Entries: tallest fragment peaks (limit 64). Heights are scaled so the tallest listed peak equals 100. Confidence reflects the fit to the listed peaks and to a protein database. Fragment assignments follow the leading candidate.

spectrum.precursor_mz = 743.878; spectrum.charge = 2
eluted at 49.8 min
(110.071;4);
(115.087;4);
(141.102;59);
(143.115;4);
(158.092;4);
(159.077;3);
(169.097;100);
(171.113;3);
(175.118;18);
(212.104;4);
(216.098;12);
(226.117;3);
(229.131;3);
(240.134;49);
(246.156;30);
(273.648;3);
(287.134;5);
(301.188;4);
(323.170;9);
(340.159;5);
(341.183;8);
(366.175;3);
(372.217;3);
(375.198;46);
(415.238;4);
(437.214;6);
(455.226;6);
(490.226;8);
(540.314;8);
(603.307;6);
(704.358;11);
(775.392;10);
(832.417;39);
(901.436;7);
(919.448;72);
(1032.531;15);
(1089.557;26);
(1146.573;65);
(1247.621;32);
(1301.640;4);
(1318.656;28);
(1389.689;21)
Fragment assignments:
141.102  a(2)+
158.092  y(1)-NH3+
159.077  int(TG)
169.097  b(2)+
171.113  int(GL)
175.118  y(1)+
216.098  int(TGG)
229.131  y(2)-NH3+
240.134  b(3)+
246.156  y(2)+
287.134  int(ATGG)
323.170  b(4)-H2O+
341.183  b(4)+
375.198  y(3)+
437.214  b(6)-H2O+
455.226  b(6)+
490.226  y(4)+
603.307  y(5)+
704.358  y(6)+
775.392  y(7)+
832.417  y(8)+
901.436  y(9)-H2O+
919.448  y(9)+
1032.531  y(10)+
1089.557  y(11)+
1146.573  y(12)+
1247.621  y(13)+
1301.640  y(14)-NH3+
1318.656  y(14)+
1389.689  y(15)+
Best hit: PAATGGLSGATLDEAR
Chance of being right: 99%
Modified residues: none
Formula: C61H103N19O24
Calculated mass: 1485.7423 Da
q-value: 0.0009
Peptide ends: one end was not made by the enzyme
Stretches of unproven order: none

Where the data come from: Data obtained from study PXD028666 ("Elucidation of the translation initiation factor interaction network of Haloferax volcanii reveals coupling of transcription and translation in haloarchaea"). Sample from Haloferax volcanii. Sample details: material: cytoplasmic extract, nickel affinity eluate; extract: His6-tag co-affinity isolation, tryptic digest. Proteolytic enzyme: trypsin. Tandem mass spectra were obtained on LTQ Orbitrap Velos by means of HCD fragmentation.